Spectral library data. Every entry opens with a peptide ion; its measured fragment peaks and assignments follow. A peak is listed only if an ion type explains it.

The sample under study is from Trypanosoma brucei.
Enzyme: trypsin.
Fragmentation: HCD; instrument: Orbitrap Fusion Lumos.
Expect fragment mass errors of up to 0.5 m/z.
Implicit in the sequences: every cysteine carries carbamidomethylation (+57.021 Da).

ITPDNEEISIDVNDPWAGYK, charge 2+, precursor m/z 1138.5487
<peaks>
moz = 187.07, RelativeIntensity = 8, ann = a2
moz = 284.15, RelativeIntensity = 6, ann = a3
moz = 310.22, RelativeIntensity = 6, ann = y2
moz = 367.23, RelativeIntensity = 18, ann = y3
moz = 438.24, RelativeIntensity = 21, ann = y4
moz = 653.29, RelativeIntensity = 8, ann = b6-NH3
moz = 670.24, RelativeIntensity = 14, ann = b6
moz = 721.46, RelativeIntensity = 100, ann = y6
moz = 722.42, RelativeIntensity = 36, ann = y6 iso1
moz = 799.36, RelativeIntensity = 11, ann = b7
moz = 836.48, RelativeIntensity = 10, ann = y7
moz = 950.50, RelativeIntensity = 18, ann = y8
moz = 951.49, RelativeIntensity = 9, ann = y8 iso1
moz = 1031.71, RelativeIntensity = 8, ann = y18++
moz = 1049.58, RelativeIntensity = 13, ann = y9
moz = 1050.63, RelativeIntensity = 10, ann = y9 iso1
moz = 1164.60, RelativeIntensity = 28, ann = y10
moz = 1165.60, RelativeIntensity = 26, ann = y10 iso1
moz = 1277.69, RelativeIntensity = 15, ann = y11
moz = 1364.75, RelativeIntensity = 59, ann = y12
moz = 1365.77, RelativeIntensity = 42, ann = y12 iso1
moz = 1477.79, RelativeIntensity = 21, ann = y13
moz = 1478.84, RelativeIntensity = 16, ann = y13 iso1
moz = 1606.84, RelativeIntensity = 10, ann = y14
moz = 1607.86, RelativeIntensity = 7, ann = y14 iso1
</peaks>
Conf.: very high, 99%

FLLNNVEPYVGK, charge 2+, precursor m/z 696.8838
<peaks>
moz = 204.46, RelativeIntensity = 33, ann = y2
moz = 233.42, RelativeIntensity = 100, ann = a2
moz = 261.39, RelativeIntensity = 76, ann = b2
moz = 303.41, RelativeIntensity = 27, ann = y3
moz = 466.40, RelativeIntensity = 8, ann = y4
moz = 471.39, RelativeIntensity = 7, ann = b4-NH3
moz = 545.46, RelativeIntensity = 7, ann = y5-H2O
moz = 563.47, RelativeIntensity = 100, ann = y5
moz = 564.45, RelativeIntensity = 23, ann = y5 iso1
moz = 585.38, RelativeIntensity = 7, ann = b5-NH3
moz = 674.48, RelativeIntensity = 26, ann = y6-H2O
moz = 692.50, RelativeIntensity = 24, ann = y6
moz = 693.52, RelativeIntensity = 8, ann = y6 iso1
moz = 791.57, RelativeIntensity = 14, ann = y7
moz = 905.58, RelativeIntensity = 17, ann = y8
moz = 906.61, RelativeIntensity = 7, ann = y8 iso1
moz = 1002.60, RelativeIntensity = 7, ann = y9-NH3
moz = 1019.63, RelativeIntensity = 24, ann = y9
moz = 1020.60, RelativeIntensity = 12, ann = y9 iso1
moz = 1132.68, RelativeIntensity = 17, ann = y10
moz = 1133.69, RelativeIntensity = 10, ann = y10 iso1
</peaks>
Conf.: very high, 99%